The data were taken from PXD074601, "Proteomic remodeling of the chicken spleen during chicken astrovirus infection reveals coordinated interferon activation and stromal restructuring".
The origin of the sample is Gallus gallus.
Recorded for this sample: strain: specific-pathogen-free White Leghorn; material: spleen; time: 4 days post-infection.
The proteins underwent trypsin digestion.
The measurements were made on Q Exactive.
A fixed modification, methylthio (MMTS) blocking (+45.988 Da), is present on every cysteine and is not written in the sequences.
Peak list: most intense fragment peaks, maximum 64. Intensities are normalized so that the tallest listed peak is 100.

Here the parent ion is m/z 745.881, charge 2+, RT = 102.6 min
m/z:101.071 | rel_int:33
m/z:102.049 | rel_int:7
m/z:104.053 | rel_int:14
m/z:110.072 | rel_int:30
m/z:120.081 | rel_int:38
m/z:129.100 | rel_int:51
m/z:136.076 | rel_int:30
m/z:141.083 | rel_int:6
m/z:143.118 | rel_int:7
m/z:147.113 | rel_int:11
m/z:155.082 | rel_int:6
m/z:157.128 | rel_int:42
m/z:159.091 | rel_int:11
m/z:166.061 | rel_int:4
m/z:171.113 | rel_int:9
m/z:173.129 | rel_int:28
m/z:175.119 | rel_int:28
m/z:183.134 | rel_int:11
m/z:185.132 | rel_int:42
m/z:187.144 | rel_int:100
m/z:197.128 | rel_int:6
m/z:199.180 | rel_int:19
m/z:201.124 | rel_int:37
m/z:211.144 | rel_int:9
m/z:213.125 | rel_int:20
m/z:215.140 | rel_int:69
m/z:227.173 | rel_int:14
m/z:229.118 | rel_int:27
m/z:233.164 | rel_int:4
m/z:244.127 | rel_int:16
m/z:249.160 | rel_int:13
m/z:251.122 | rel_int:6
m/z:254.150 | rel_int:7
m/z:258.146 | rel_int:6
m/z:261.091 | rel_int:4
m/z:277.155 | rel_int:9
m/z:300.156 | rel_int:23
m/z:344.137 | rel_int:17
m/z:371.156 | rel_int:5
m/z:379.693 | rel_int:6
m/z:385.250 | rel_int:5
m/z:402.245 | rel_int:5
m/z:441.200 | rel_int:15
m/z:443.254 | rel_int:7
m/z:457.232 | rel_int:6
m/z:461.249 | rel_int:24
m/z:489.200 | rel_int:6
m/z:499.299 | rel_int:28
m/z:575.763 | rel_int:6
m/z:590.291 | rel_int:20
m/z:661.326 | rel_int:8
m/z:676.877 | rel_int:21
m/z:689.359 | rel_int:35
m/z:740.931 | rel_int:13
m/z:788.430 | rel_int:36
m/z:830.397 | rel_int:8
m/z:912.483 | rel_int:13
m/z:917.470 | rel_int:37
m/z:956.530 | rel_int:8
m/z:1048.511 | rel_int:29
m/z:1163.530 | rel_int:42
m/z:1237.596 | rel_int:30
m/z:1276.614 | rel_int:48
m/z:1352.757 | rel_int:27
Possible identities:
1. TILDMEVVEGSAAR, 99%
Elemental formula: C62H107N17O23S
Explained intensity: 39%
Bonds covered: 9 of 13
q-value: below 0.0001
Observed mass: 1489.747 Da
Matched peaks: 175.119: y1, 461.249: y5, 590.291: y6, 689.359: y7, 788.430: y8, 917.470: y9, 1048.511: y10, 1163.530: y11, 1276.614: y12, 215.140: b2, 443.254: b4, 197.128: b2-H2O, 187.144: a2, 457.232: int(EVVE), 489.200: int(LDME), 104.053: imm M
Likely co-fragmented peptide: ALDIDLDKPLADSEKLPVQR [z=3] - 300.156: b3, 402.245: y3, 499.299: y4, 1352.757: y12